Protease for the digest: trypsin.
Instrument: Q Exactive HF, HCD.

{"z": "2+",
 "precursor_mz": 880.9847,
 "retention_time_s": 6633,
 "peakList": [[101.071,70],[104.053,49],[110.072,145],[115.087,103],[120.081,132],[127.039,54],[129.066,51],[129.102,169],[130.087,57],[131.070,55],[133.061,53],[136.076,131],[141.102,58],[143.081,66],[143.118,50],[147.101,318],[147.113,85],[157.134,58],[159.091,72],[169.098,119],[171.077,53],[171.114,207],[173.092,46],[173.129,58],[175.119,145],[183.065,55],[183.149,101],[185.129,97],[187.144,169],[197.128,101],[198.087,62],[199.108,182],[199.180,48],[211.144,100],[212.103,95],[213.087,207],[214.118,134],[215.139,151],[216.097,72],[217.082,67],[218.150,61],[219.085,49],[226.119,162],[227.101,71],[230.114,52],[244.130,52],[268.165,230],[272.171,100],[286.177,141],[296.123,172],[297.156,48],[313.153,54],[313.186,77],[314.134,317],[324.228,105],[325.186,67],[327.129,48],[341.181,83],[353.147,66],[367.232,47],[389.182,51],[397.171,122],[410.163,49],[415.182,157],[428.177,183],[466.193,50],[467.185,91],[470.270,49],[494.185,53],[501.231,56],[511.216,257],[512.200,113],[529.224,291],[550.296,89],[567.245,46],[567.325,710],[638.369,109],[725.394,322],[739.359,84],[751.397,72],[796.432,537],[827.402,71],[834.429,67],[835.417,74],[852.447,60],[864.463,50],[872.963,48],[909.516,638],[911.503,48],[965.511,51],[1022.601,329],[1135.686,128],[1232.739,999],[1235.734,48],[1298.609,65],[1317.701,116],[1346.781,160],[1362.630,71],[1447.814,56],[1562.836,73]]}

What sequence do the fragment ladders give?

From precursor m/z 880.9847 and charge 2+, the neutral mass comes to 1759.955 Da.

y-ion series, C-terminus onward, starting at 19.018 (water plus a proton):
y1 175.119: +156.101 = R
y2 272.171: +97.052 = P
y4 470.270: +198.099 = a gap, perhaps P + T
y5 567.325: +97.055 = P
y6 638.369: +71.044 = A
y7 725.394: +87.025 = S
y8 796.432: +71.038 = A
y9 909.516: +113.084 = L/I
y10 1022.601: +113.085 = L/I
y11 1135.686: +113.085 = L/I
y12 1232.739: +97.053 = P
y13 1346.781: +114.042 = N
y14 1447.814: +101.033 = T
MH+ minus the last y ion: 313.15 = a gap (residues unknown)

Starting from a proton (1.007), the b series reads from the N-terminus:
b2 199.108: +198.101 = a gap, perhaps P + T
b3 314.134: +115.026 = D
b4 415.182: +101.048 = T
b5 529.224: +114.042 = N
b7 739.359: +210.135 = a gap, perhaps L/I + P
b8 852.447: +113.088 = L/I

From these steps alone: <gap 198.101>DTNPLLLASAP<gap 198.099>PR. L = Leu or Ile.

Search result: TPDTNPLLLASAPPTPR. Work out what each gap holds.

TP accounts for the 198.101 gap (calc. 198.100).
PT accounts for the 198.099 gap (calc. 198.100).
The whole peptide comes to 1759.947 Da, against 1759.955 measured.

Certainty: 99%
Peak annotations: 141.102 internal AP-28, 157.134 internal LA-28, 169.098 internal AP, 171.114 a2, 175.119 y1, 183.149 internal PL-28, 185.129 internal LA, 198.087 internal TN-18, 199.108 b2, 211.144 internal PL, 212.103 internal NP, 213.087 internal PD, 216.097 internal TN, 217.082 internal DT, 230.114 internal ASA, 272.171 y2, 296.123 b3-18, 313.153 internal TNP, 314.134 b3, 324.228 internal PLL, 325.186 internal NPL, 397.171 b4-18, 415.182 b4, 428.177 internal PDTN, 470.270 y4, 501.231 a5, 511.216 b5-18, 512.200 b5-17, 529.224 b5, 550.296 y5-17, 567.325 y5, 638.369 y6, 725.394 y7, 739.359 b7, 796.432 y8, 834.429 b8-18, 835.417 b8-17, 852.447 b8, 909.516 y9, 1022.601 y10, 1135.686 y11, 1232.739 y12, 1346.781 y13, 1447.814 y14